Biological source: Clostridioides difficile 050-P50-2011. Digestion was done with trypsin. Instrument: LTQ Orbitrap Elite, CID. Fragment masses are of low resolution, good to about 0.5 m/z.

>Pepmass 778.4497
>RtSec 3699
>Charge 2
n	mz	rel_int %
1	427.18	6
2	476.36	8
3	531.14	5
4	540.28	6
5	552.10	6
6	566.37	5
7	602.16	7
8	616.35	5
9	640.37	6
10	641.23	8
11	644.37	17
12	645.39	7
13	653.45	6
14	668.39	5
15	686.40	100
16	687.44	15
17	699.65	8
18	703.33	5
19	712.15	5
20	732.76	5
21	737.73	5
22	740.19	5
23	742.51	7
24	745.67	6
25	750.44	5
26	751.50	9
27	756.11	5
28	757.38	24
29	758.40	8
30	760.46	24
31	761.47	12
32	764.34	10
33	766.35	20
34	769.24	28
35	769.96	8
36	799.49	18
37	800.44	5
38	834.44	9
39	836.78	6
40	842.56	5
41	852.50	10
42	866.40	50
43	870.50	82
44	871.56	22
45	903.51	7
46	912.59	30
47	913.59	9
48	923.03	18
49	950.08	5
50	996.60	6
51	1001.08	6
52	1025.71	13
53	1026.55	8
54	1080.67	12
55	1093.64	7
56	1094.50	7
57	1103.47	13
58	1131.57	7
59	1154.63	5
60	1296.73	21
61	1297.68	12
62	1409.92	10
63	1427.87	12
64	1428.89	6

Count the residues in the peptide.
It has 14 residues.

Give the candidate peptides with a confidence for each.
KGDTEILIPISEIK (prob. 99%)

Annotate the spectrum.
476.36 y4, 531.14 b5, 616.35 a6, 644.37 b6, 645.39 b6 isotope, 668.39 y6-H2O, 686.40 y6, 687.44 y6 isotope, 757.38 b7, 758.40 b7 isotope, 799.49 y7, 800.44 y7 isotope, 842.56 a8, 852.50 b8-H2O, 870.50 b8, 871.56 b8 isotope, 912.59 y8, 913.59 y8 isotope, 1025.71 y9, 1026.55 y9 isotope, 1080.67 b10, 1296.73 b12, 1297.68 b12 isotope, 1409.92 b13, 1427.87 y13, 1428.89 y13 isotope

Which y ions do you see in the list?
y4, y6, y7, y8, y9 and y13.